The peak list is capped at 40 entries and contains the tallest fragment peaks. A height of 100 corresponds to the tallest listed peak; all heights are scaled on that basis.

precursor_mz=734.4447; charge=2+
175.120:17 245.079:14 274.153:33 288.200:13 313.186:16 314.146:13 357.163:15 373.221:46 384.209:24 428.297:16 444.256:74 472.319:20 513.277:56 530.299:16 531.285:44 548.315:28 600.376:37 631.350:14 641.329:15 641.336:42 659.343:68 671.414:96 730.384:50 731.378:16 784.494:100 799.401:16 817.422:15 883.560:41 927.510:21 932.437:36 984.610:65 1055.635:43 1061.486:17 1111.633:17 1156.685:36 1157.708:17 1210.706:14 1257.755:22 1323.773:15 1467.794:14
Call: (+144.10)-IVAIGPAAEILTR (fairly high, 90%)
Modifications: an iTRAQ 4-plex tag on the N-terminus
Calculated monoisotopic mass: 1466.8942 Da
Error: -13.2 ppm
Intensity explained: 7%
Bond coverage: 5 of 12
Taxon: Acidithiobacillus ferrooxidans
Precursor neutral mass: 1466.875 Da
Annotated peaks: y1 175.120, y9 927.510, y11 1111.633, y12 1210.706, b3 428.297

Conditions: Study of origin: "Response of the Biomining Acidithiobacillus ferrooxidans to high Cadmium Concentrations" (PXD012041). Species: Acidithiobacillus ferrooxidans ATCC 53993. Recorded for this sample: strain: ATCC 53993; material: cells; itraq mix: control (114), adapted to 100 mM CdSO4 (115), 60 min shock in 75 mM CdSO4 (116). Protein cleavage by trypsin. Which instrument? TripleTOF 5600.